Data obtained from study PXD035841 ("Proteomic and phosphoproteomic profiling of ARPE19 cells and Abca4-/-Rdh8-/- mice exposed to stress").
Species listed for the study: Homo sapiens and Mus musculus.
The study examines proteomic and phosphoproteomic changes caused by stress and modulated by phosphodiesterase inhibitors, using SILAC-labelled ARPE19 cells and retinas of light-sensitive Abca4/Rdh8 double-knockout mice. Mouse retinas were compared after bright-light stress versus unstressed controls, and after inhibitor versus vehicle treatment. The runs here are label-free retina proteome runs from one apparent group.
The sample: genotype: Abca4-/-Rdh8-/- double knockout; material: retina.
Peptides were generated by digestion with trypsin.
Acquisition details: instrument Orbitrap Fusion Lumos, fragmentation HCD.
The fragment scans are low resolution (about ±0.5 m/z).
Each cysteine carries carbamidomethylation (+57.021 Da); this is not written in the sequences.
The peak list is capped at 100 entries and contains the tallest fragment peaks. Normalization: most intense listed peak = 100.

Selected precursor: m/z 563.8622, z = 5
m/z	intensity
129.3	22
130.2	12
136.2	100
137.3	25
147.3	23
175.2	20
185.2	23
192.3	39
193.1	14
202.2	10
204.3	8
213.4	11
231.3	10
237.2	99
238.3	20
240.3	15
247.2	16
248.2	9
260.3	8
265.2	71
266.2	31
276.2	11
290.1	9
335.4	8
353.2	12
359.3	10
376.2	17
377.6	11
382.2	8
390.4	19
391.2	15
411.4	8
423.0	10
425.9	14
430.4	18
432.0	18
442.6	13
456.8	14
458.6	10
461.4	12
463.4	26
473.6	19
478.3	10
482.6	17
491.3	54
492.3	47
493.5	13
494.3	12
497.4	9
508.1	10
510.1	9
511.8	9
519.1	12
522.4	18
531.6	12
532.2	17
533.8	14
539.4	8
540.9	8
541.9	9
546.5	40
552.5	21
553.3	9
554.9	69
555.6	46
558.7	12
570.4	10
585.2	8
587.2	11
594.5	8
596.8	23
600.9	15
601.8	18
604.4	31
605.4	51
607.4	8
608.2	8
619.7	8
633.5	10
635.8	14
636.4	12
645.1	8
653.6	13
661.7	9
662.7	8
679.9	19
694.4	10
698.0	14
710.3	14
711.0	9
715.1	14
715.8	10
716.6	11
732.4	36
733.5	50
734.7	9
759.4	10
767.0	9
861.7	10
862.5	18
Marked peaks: y2 at 276.2; y15^3 at 585.2; y12^2 at 698.0; b12^2 at 759.4
Match: VIQWCTHHKDDPPPPEDDENKEK via the M+1 peak (doubtful, 30%); VIQWCTHHKDDPPPPEDDEN[Deamidated]KEK (doubtful, 5%); none of these (leaning, 65%)
Observed mass: 2814.275 Da (M+1 peak)